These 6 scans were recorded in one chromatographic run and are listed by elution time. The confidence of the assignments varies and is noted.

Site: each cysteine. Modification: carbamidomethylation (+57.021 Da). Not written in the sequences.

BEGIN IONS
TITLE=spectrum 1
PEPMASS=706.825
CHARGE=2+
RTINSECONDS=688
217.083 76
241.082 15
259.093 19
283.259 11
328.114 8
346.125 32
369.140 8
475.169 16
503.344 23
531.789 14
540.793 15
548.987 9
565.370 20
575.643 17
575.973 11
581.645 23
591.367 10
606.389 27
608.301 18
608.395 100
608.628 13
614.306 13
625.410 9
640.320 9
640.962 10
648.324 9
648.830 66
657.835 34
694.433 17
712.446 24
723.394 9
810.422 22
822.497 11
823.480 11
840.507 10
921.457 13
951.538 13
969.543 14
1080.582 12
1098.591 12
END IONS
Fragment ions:
ion	m/z
y2 +K(+4)K(+4)	283.259
y6	723.394
y7 +S	810.422
b2 +SE	217.083
b3 +E	346.125
b4 +E	475.169
y6-H3PO4	625.410
y7-H3PO4	712.446
y8-H3PO4	840.507
y8-NH3	921.457
y9-H3PO4	969.543
y10-H3PO4	1098.591
b3-H2O	328.114
p-H3PO4^2	657.835
Best hit: SEEEQSSSS(ph)VK(+4)K(+4), probability 45%; SEEEQSSS(ph)SVK(+4)K(+4), probability 35%; SEEEQSS(ph)SSVK(+4)K(+4), probability 20%
These differ only in where the modification sits.
Taxon: Homo sapiens | Measured neutral mass: 1411.635 Da

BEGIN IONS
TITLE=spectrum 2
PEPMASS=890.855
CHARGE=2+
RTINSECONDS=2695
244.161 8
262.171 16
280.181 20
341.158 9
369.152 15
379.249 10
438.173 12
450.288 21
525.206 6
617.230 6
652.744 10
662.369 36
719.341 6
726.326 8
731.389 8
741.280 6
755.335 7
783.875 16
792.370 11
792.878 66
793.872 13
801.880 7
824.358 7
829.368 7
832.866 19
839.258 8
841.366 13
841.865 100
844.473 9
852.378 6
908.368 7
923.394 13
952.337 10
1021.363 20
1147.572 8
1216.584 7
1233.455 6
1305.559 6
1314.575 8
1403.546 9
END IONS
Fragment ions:
ion	m/z
y2 +EK(+4)	280.181
y3 +V	379.249
y4 +A	450.288
y6 +PD	662.369
y7 +S(ph)	829.368
b4	369.152
b8	839.258
b9 +L	952.337
y2-H2O	262.171
y7-H3PO4	731.389
y8-H3PO4	844.473
y11-H3PO4	1147.572
y12-H3PO4	1314.575
y13-H3PO4^2	726.326
b5-H3PO4	438.173
b6-H3PO4	525.206
b8-H3PO4	741.280
b10-H3PO4	1021.363
b12-H3PO4	1233.455
b12-H3PO4^2	617.230
b13-H3PO4^2	652.744
b14-H3PO4	1403.546
a4	341.158
p-H3PO4^2	841.865
Best hit: SSGHS(ph)SSELS(ph)PDAVEK(+4), probability 85%; SSGHSS(ph)SELS(ph)PDAVEK(+4), probability 10%
These differ only in where the modification sits.
Explained intensity: 63% | Bonds covered: 7 of 15 | Taxon: Homo sapiens | Measured neutral mass: 1779.695 Da | Order not shown by the fragments: S1-H4, S5-E8, P11-D12, E15-K16

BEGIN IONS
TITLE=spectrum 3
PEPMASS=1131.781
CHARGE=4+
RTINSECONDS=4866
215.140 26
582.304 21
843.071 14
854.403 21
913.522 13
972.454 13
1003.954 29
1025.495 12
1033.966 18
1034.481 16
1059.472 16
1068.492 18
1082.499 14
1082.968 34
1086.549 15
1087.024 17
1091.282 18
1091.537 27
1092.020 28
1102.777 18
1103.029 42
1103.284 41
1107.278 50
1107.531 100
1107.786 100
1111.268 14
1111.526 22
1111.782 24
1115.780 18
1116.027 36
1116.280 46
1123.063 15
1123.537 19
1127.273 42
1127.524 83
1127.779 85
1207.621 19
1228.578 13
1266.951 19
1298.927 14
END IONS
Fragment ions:
ion	m/z
y5	582.304
y11	1228.578
y15^2	854.403
y18^2 +PSD	1003.954
y22^3	843.071
y34^3	1298.927
y19-NH3^2	1059.472
a2	215.140
p-H3PO4^4	1107.278
p-CH4SO^4	1115.780
p-H2O^4	1127.273
p-NH3^4	1127.524
p-H3PO4^4 isotope	1107.531
p-H3PO4^4 2nd isotope	1107.786
p-CH4SO^4 isotope	1116.027
p-CH4SO^4 2nd isotope	1116.280
p-NH3^4 isotope	1127.779
Best hit: ELSNSVSTYR(+6)PFGLGSES(ph)PYK(+4)QPSDGMER(+6)PSSLM(ox)DSSQEK(+4), probability 40%
Measured neutral mass: 4523.095 Da

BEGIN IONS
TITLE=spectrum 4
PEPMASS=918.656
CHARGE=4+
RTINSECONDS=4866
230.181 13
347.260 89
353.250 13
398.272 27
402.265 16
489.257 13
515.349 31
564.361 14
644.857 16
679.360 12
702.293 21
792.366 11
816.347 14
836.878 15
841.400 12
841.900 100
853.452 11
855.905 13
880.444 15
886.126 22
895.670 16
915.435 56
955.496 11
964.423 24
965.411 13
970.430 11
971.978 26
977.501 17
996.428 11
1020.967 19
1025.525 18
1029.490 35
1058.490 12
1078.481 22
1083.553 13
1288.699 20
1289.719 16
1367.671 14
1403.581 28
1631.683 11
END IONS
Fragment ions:
ion	m/z
y5	564.361
y16^2	964.423
y17^2 +L	1020.967
y18^2 +D	1078.481
b2 +K(+4)P	230.181
b4 +AT	402.265
b10	1058.490
b13 +DDD	1403.581
b13^2	702.293
b15 +ID	1631.683
b15^2	816.347
y15-H3PO4^2	841.900
y16-H3PO4^2	915.435
y17-H3PO4^2	971.978
y18-H3PO4^2	1029.490
Best hit: K(+4)PATPAEDDEDDDIDLFGS(ph)DNEEEDK(+4)EAAQLR(+6), probability 90%
Explained intensity: 47% | Bonds covered: 8 of 31 | Taxon: Homo sapiens | Measured neutral mass: 3670.595 Da | Order not shown by the fragments: K1-P2, A3-T4, P5-E10, F17-E27, A28-R32

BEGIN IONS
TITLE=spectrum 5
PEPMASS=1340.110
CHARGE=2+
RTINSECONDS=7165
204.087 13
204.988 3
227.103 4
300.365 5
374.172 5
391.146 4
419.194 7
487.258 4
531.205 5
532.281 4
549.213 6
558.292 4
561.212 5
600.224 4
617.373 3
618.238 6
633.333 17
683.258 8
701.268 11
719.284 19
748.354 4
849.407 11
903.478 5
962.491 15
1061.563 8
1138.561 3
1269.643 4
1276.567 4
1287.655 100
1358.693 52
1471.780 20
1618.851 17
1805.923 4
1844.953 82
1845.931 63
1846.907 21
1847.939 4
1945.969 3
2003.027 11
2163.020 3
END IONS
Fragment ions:
ion	m/z
y4	532.281
y5 +T	633.333
y6 +D	748.354
y7 +T	849.407
y8 +L	962.491
y9 +V	1061.563
y11 +PE	1287.655
y12 +A	1358.693
y13 +L	1471.780
y14 +F	1618.851
y16 +PE	1844.953
y17 +T	1945.969
y18 +G	2003.027
y19 +C	2163.020
y11-H2O	1269.643
b4-H3PO4	419.194
PE internal	227.103
PEF internal	374.172
PEFL internal	487.258
PEFLA internal	558.292
Best hit: TS(ph)TFCGTPEFLAPEVLTDTSYTR(+6), probability 45%; TST(ph)FCGTPEFLAPEVLTDTSYTR(+6), probability 30%; T(ph)STFCGTPEFLAPEVLTDTSYTR(+6), probability 20%
These differ only in where the modification sits.
Taxon: Homo sapiens | Measured neutral mass: 2678.205 Da

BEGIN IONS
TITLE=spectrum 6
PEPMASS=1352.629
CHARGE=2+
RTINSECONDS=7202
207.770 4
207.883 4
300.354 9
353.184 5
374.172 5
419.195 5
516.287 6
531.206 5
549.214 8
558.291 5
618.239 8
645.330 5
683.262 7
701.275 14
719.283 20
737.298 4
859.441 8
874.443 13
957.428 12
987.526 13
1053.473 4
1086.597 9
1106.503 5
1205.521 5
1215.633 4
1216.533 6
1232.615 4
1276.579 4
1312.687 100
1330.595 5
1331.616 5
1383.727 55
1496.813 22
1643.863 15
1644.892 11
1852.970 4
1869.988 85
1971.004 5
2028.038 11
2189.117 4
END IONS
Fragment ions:
ion	m/z
y4	516.287
y5 +E	645.330
y7 +TQ	874.443
y8 +L	987.526
y9 +V	1086.597
y10 +E	1215.633
y11 +P	1312.687
y12 +A	1383.727
y13 +L	1496.813
y14 +F	1643.863
y16 +PE	1869.988
y17 +T	1971.004
y18 +G	2028.038
y16-NH3	1852.970
b4-H3PO4	419.195
b7-H3PO4	737.298
PEF internal	374.172
PEFLA internal	558.291
Best hit: TS(ph)TFCGTPEFLAPEVLTQEAYTR(+6), probability 40%; T(ph)STFCGTPEFLAPEVLTQEAYTR(+6), probability 30%; TST(ph)FCGTPEFLAPEVLTQEAYTR(+6), probability 25%
These differ only in where the modification sits.
Taxon: Homo sapiens | Measured neutral mass: 2703.243 Da

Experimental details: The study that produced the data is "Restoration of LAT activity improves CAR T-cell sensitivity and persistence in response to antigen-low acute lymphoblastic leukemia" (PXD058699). This sample is of Homo sapiens origin. SDS/TCEP lysis, SP3 digestion with Lys-C/trypsin, TiO2 then Fe-NTA phosphopeptide enrichment, high-pH C18 fractionation into 12 concatenated fractions; SILAC (light/medium/heavy) analysed on Q Exactive HF-X. Sample conditions: strain: Jurkat (CD22BBz CAR clone) co-incubated with NALM6; material: cells; time: 15 min co-incubation; extract: phosphopeptides (TiO2 and Fe-NTA enrichment); fraction: high pH fraction 11. The peptides come from proteins digested with trypsin. Measured on Q Exactive HF-X (HCD).